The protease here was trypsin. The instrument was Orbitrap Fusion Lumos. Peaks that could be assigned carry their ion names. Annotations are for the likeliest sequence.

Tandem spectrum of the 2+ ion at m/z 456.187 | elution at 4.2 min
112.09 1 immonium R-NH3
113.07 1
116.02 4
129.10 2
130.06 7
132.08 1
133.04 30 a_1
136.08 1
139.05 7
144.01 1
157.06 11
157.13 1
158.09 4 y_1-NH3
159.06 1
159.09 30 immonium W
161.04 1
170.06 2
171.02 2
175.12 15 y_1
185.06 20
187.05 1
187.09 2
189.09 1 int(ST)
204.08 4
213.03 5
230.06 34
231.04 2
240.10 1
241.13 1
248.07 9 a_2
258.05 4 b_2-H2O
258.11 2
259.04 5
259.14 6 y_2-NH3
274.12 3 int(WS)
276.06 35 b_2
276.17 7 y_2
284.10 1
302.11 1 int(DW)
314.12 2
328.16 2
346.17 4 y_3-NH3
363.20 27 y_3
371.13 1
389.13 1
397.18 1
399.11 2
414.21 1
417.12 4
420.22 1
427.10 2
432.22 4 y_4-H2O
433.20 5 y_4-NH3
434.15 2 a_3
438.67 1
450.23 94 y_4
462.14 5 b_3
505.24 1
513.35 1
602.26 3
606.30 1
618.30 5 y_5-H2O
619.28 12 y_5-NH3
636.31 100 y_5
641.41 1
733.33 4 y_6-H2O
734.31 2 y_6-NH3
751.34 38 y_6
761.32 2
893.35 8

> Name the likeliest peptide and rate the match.
C[Carbamidomethyl]DWSSTR (prob. 99%)

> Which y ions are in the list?
y1, y2, y3, y4, y5 and y6.

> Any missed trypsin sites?
No missed sites.